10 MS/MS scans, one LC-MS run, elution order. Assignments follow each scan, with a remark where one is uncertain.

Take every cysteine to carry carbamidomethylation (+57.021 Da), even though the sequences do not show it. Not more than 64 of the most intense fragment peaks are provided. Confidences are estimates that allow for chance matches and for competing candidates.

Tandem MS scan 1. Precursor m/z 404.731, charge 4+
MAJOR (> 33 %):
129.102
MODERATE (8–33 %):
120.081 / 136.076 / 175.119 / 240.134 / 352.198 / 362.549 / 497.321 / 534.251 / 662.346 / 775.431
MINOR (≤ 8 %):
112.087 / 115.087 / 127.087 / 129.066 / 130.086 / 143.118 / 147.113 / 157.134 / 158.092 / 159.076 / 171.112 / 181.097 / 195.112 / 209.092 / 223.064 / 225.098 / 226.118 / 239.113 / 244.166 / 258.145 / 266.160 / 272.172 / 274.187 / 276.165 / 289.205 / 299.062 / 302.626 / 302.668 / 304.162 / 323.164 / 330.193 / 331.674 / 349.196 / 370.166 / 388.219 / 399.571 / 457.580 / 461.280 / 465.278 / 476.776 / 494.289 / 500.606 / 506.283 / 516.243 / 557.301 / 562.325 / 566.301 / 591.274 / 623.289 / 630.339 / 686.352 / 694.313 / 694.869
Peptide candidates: not identified

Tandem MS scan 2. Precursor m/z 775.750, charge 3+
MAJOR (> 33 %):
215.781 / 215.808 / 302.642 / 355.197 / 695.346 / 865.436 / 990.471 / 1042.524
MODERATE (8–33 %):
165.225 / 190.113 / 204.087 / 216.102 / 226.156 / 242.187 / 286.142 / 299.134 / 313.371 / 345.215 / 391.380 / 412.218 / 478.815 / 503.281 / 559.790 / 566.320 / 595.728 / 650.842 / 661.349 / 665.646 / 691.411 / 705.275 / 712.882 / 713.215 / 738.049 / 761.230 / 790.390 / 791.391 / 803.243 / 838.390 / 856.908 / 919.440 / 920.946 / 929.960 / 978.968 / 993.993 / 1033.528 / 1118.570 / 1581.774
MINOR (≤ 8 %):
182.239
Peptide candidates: not identified

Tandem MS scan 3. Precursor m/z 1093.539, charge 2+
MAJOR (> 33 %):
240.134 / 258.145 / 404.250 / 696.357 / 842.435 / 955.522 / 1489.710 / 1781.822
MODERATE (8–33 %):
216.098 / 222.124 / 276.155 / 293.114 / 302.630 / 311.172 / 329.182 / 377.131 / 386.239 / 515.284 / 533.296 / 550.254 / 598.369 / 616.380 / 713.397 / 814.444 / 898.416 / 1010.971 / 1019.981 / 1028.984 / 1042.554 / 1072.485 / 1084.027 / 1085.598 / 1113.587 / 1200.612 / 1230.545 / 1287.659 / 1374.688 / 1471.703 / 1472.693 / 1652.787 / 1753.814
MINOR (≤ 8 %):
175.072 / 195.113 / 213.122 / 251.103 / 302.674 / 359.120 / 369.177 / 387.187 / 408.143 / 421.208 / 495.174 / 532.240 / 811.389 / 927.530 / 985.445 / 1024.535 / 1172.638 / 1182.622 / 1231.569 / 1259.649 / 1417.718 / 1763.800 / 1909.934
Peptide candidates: no peptide assigned

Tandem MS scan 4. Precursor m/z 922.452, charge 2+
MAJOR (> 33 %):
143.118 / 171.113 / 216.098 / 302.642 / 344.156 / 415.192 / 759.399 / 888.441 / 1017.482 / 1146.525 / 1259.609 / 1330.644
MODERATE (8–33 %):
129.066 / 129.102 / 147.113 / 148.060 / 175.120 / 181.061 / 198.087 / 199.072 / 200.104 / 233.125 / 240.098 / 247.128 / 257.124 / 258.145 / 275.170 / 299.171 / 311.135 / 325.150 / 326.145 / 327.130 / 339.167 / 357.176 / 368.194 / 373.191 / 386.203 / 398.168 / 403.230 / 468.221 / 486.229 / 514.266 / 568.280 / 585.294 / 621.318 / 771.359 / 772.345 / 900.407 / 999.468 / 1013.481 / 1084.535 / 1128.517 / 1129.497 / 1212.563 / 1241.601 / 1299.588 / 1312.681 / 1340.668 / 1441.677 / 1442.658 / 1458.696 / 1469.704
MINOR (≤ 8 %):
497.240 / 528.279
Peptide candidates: no confident match

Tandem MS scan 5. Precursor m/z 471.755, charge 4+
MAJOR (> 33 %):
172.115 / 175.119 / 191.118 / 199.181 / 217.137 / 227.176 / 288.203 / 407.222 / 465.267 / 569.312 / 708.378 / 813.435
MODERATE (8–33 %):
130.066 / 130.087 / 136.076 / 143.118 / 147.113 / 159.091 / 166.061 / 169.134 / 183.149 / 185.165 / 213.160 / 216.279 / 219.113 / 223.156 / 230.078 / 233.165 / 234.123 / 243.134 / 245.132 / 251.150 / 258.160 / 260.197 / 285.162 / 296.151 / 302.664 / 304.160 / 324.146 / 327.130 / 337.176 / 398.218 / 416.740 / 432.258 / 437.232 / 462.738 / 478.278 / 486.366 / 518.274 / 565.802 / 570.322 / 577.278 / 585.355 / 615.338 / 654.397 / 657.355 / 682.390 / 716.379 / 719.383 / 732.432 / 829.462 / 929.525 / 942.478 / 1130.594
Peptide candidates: no reliable match

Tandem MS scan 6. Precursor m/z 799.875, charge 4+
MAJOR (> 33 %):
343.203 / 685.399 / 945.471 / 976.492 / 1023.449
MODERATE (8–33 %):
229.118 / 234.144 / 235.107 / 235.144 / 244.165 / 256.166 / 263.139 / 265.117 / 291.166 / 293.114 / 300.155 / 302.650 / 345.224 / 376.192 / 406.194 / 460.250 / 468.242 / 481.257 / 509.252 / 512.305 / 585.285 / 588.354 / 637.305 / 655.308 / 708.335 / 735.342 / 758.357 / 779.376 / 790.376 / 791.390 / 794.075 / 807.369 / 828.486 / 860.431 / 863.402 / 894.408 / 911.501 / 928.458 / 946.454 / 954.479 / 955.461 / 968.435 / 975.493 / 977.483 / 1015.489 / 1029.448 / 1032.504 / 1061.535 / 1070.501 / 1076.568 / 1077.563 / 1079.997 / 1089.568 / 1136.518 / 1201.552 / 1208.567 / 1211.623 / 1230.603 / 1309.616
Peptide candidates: unidentified

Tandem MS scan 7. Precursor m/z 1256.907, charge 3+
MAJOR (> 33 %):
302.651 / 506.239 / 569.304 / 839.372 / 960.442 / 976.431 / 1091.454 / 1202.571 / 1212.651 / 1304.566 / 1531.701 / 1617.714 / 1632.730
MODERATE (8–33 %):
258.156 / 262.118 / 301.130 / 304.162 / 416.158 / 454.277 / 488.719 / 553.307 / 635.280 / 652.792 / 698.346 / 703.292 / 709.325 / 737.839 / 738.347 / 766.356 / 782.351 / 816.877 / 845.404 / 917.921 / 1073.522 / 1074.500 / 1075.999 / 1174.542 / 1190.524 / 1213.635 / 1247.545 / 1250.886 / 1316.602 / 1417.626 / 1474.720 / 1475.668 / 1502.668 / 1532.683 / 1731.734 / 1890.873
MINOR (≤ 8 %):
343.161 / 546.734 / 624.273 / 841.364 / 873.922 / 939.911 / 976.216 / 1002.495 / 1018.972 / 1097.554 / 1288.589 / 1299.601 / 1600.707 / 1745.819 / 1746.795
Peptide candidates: not identified

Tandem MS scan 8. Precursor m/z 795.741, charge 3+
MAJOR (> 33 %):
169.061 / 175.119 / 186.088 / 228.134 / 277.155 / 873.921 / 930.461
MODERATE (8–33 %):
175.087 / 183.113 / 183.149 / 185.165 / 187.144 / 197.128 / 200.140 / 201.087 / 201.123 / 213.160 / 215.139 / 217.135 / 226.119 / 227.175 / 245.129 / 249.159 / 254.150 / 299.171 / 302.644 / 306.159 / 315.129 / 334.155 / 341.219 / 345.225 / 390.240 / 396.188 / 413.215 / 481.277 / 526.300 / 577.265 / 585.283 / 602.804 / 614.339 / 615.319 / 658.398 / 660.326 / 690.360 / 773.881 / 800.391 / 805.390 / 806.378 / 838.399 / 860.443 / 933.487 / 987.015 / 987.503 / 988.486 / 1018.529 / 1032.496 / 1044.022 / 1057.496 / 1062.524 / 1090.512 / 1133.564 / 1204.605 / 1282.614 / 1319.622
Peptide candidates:
  YILVPFLQEPQQEADYYLR, probability 90%
Chemical formula: C113H165N25O32
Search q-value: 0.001
From protein: Calpain 5 (EmuJ_000205500, A0A087W120)
Residues: 506-524
Identified fragments: y(1) 175.119; y(6) 800.391; y(8) 1057.496; y(10) 1282.614; b(2) 277.155; b(3) 390.240; a(2) 249.159

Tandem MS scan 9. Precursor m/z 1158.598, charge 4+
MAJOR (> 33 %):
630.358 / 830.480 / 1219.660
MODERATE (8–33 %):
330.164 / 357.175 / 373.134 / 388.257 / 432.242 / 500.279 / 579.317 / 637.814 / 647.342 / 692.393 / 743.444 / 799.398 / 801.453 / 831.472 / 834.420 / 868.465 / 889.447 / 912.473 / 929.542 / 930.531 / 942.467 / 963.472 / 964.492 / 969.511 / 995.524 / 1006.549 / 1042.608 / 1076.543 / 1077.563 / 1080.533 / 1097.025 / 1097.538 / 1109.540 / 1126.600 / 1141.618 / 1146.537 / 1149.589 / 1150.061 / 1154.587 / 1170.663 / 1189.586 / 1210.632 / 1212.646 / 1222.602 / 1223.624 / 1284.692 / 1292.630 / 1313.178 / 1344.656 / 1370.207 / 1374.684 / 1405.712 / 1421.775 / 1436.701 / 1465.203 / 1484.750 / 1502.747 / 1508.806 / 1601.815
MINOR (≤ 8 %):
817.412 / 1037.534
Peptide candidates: unknown

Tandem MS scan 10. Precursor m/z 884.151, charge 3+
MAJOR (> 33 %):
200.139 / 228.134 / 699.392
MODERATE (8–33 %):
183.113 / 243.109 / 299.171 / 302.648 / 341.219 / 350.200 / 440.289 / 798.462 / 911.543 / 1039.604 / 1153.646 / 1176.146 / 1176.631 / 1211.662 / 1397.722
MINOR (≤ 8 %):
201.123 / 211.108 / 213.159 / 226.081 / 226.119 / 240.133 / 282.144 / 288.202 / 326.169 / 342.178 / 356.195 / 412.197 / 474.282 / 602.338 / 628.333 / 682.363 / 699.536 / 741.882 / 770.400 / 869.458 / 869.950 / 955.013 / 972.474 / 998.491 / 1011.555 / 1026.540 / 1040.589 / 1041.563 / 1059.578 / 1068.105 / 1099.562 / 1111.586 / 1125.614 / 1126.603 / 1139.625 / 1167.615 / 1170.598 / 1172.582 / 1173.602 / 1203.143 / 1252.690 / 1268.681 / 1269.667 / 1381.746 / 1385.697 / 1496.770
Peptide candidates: unknown

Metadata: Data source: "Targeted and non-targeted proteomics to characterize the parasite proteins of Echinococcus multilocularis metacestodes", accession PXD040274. Species sampled: Echinococcus multilocularis. Vesicle tissue lysed in 8 M urea, reduced, alkylated, short SDS-PAGE, lane cut into five slices, in-gel trypsin digestion; nanoLC C18 40-min gradient on Q Exactive, data-dependent top-10 label-free acquisition. Sample details: material: metacestode vesicle tissue; method: nanoLC C18, Q Exactive, data-dependent label-free. Proteolysis was carried out with trypsin. The peptide ions were fragmented by HCD.